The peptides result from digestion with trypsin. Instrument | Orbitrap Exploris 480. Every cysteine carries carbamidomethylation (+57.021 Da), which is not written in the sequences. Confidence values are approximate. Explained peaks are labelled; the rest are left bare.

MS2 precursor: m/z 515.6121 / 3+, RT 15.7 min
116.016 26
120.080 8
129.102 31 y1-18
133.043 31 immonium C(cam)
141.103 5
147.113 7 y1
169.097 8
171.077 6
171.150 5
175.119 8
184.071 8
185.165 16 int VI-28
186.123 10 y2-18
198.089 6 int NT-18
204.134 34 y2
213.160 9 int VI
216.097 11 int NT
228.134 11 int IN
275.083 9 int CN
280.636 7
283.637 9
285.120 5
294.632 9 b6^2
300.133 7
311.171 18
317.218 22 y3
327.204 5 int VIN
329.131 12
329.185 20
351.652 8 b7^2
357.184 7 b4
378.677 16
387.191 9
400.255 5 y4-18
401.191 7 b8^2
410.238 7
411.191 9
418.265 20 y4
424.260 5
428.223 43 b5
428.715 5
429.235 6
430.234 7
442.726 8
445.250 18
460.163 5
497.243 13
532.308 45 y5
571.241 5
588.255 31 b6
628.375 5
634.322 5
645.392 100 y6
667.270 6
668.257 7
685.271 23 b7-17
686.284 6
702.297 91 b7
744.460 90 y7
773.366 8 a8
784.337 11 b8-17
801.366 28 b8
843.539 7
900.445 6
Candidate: KNGGACNVVINTLGK (99%)
Share of listed intensity explained: 70%
Backbone bonds with an ion: 11 of 14
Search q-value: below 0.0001
Precursor neutral mass: 1543.814 Da